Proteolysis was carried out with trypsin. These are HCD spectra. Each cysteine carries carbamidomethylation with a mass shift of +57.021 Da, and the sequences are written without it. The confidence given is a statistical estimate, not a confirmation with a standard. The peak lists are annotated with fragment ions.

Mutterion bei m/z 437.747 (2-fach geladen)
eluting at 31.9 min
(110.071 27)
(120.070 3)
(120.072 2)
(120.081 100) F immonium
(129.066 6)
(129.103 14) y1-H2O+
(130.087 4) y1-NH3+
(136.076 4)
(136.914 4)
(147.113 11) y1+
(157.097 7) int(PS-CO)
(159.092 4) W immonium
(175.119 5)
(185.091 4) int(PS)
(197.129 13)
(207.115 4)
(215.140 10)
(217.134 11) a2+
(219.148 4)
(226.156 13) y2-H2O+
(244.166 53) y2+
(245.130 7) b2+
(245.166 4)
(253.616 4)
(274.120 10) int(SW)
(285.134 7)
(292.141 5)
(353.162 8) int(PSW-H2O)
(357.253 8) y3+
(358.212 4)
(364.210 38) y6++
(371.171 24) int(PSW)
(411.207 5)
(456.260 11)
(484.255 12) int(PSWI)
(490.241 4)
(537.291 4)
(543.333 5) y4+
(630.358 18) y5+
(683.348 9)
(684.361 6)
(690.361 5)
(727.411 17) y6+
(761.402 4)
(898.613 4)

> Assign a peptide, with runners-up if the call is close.
- FPSWIPK, probability 99%

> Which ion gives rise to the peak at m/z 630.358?
The signal at m/z 630.358 corresponds to y5+, namely the last 5 residues (SWIPK), charge 1+.

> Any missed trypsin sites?
There are none.

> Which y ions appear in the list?
y1, y2, y3, y4, y5 and y6.